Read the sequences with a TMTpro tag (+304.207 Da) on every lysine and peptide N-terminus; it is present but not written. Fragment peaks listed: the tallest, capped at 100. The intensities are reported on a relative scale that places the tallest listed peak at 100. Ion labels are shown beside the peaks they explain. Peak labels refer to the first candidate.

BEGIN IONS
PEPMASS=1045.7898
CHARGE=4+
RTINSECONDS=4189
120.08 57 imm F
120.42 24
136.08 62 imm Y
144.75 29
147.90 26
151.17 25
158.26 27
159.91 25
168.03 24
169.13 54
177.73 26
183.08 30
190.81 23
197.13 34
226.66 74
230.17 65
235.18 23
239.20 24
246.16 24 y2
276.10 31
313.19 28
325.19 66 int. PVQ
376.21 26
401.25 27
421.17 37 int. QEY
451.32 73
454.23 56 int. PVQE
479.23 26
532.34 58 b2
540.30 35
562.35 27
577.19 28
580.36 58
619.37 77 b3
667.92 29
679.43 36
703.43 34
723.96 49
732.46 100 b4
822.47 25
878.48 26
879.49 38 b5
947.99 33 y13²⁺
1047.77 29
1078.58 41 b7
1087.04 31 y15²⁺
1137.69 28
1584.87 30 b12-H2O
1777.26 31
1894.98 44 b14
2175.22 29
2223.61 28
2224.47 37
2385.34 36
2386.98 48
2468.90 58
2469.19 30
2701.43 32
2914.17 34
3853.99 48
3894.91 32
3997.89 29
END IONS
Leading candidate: LNSIM[Oxidation]QASLPVQEYLFMPFDQAHKQYETAR - good
PTMs: oxidation on M5
Calculated mass: 4179.1419 Da
Matched intensity: 32%
Taxon: Homo sapiens
Measured neutral mass: 4179.130 Da
Residues the ladder does not order: L1-N2, Q6-A7, S8-Y14, F16-M17, P18-T28, A29-R30

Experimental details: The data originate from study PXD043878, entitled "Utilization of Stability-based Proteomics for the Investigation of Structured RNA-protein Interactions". The sample was taken from Homo sapiens. Experimental condition: strain: LNCaP; material: nuclear lysate. The proteins were cleaved with trypsin. Fragmentation was carried out by HCD, with Orbitrap Exploris 480 as the instrument.